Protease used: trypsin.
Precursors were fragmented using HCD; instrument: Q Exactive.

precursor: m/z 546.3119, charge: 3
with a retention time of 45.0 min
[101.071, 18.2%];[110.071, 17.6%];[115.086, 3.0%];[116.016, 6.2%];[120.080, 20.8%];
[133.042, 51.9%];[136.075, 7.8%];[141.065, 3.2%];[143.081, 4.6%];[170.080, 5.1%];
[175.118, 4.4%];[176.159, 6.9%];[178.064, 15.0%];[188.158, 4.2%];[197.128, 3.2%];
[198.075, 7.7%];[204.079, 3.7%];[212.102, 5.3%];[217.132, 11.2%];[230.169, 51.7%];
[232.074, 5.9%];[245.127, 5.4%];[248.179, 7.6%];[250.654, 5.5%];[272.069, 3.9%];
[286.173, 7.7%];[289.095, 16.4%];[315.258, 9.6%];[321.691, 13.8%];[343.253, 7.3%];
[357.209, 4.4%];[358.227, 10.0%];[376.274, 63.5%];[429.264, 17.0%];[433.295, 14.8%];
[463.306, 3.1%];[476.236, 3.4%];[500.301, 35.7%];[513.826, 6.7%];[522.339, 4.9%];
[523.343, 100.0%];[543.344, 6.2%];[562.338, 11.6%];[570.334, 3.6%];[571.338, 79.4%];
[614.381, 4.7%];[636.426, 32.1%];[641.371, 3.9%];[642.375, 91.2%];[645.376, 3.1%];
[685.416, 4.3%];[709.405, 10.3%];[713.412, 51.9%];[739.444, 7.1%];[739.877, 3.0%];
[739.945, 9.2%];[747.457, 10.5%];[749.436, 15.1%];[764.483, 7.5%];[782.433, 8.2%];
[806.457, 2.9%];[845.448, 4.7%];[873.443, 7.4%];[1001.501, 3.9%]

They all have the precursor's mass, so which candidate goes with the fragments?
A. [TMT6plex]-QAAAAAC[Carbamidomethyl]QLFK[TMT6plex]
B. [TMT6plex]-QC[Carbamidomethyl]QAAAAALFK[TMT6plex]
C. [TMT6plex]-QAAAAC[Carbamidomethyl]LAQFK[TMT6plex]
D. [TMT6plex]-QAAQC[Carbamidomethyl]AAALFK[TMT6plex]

It's A: [TMT6plex]-QAAAAAC[Carbamidomethyl]QLFK[TMT6plex]. Counting the matched b and y ions gives 12 for A, 5 for B, 7 for C and 7 for D.

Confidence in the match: 0.99
Explained peaks: 523.343 y2 | 642.375 b5 | 571.338 b4 | 376.274 y1 | 133.042 C(cam) immonium | 713.412 b6 | 230.169 tag ion | 500.301 b3 | 636.426 y3 | 120.080 F immonium | 101.071 Q immonium | 429.264 b2 | 289.095 int(C[Carbamidomethyl]Q) | 747.457 y4-NH3 | 358.227 b1 | 764.483 y4 | 873.443 b7 | 543.344 a4 | 232.074 int(AC[Carbamidomethyl]) | 845.448 a7 | 614.381 a5 | 143.081 int(AA) | 685.416 a6 | 1001.501 b8 | 204.079 int(AC[Carbamidomethyl]-CO) | 115.086 int(AA-CO)